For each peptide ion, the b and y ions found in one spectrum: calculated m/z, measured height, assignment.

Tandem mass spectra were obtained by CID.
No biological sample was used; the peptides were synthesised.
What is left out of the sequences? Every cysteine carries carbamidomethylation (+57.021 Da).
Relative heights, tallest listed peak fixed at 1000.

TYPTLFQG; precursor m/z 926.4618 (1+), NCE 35
351.17 / 20 [y3]
464.25 / 20 [y4]
576.30 / 100 [b5]
662.35 / 1000 [y6]
723.37 / 260 [b6]
851.43 / 200 [b7]

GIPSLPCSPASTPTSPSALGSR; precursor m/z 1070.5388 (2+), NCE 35
468.28 / 30 [b5]
687.38 / 70 [y7]
774.41 / 20 [y8]
812.40 / 30 [b8]
836.90 / 270 [y17++]
893.44 / 60 [y18++]
972.51 / 220 [y10]
980.49 / 30 [b10]
985.49 / 1000 [y20++]
1160.59 / 40 [y12]
1168.57 / 60 [b12]
1328.68 / 130 [y14]
1415.71 / 40 [y15]
1453.70 / 30 [b15]
1672.80 / 320 [y17]
1821.91 / 10 [b19]

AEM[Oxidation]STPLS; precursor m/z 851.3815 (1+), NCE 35
316.19 / 92 [y3]
348.12 / 161 [b3]
417.23 / 46 [y4]
504.27 / 11 [y5]
536.20 / 1000 [b5]
633.25 / 23 [b6]
651.30 / 57 [y6]
746.34 / 644 [b7]

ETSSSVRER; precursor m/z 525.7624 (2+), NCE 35
175.12 / 209 [y1]
304.16 / 70 [y2]
323.69 / 47 [y5++]
367.20 / 47 [y6++]
410.72 / 116 [y7++]
438.71 / 47 [b8++]
460.26 / 47 [y3]
461.24 / 1000 [y8++]
492.19 / 23 [b5]
559.33 / 23 [y4]
646.36 / 47 [y5]
747.36 / 70 [b7]
820.43 / 47 [y7]
876.41 / 256 [b8]